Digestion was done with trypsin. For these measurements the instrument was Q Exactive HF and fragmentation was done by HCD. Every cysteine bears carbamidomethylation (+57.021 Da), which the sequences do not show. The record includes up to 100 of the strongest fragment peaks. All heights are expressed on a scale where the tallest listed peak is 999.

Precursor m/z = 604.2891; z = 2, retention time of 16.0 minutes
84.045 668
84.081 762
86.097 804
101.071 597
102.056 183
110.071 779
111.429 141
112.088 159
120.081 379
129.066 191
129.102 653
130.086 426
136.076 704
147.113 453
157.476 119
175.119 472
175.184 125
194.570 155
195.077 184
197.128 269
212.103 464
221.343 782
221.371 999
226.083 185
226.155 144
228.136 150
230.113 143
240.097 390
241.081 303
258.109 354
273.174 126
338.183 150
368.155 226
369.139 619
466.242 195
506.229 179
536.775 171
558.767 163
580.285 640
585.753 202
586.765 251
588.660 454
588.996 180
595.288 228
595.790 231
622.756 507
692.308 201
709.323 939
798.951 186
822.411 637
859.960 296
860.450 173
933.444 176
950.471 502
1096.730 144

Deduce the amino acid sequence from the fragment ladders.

The precursor has m/z 604.2891 and charge 2+, which gives a neutral mass of 1206.564 Da.

Beginning at water plus a proton (19.018), read the y ions from the C-terminus:
y1 175.119: +156.101 = R
y2 338.183: +163.064 = Y
y3 466.242: +128.059 = Q
y4 580.285: +114.043 = N
y5 709.323: +129.038 = E
y6 822.411: +113.088 = L/I
y7 950.471: +128.060 = Q
From the last y ion to the intact peptide (MH+): 257.10 = a gap that may be A + W, or C(+57.02) + P, or E + Q (this step gives no order)

Reading, N- to C-terminus: {257.10}QLENQYR (unresolved stretches are given as masses). Mass does not tell L from I, so L stands for either.

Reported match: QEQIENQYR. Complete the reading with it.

257.10 Da is QE, whose residues add up to 257.101.
Calculated mass 1206.563 Da; observed 1206.564 Da.

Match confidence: 0.99
What each peak is:
84.045 imm. E-H2O
86.097 imm. L/I
101.071 a1+
102.056 imm. E
112.088 imm. R-NH3
136.076 imm. Y
175.119 y1+
230.113 a2+
240.097 b2-H2O+
241.081 b2-NH3+
258.109 b2+
338.183 y2+
368.155 b3-H2O+
369.139 b3-NH3+
466.242 y3+
580.285 y4+
595.288 prec-H2O++
595.790 prec-H2O++ 13C
692.308 y5-NH3+
709.323 y5+
822.411 y6+
933.444 y7-NH3+
950.471 y7+